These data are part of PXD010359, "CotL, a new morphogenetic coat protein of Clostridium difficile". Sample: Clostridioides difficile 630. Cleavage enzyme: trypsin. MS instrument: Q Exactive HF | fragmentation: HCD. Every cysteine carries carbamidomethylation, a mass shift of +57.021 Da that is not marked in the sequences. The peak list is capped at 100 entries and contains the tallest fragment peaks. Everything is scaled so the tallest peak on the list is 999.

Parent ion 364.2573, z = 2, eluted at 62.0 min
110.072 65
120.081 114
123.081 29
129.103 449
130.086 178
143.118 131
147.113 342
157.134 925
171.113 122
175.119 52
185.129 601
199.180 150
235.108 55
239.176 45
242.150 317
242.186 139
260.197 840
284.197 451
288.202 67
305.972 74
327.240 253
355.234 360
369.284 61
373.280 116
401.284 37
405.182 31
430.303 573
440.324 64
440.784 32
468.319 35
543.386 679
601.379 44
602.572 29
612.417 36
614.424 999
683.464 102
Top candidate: IAIGILK, good
Backbone bonds with an ion: 6 of 6
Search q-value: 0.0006
Order not fixed by the main ion series: none
Peak labels: [(129.103, "y1-H2O"), (130.086, "y1-NH3"), (143.118, "int IG-CO"), (147.113, "y1"), (157.134, "a2"), (171.113, "int IG"), (185.129, "b2"), (242.150, "int AIG"), (242.186, "y2-H2O"), (260.197, "y2"), (284.197, "int IGI"), (327.240, "a4"), (355.234, "b4"), (373.280, "y3"), (430.303, "y4"), (440.324, "a5"), (468.319, "b5"), (543.386, "y5"), (614.424, "y6")]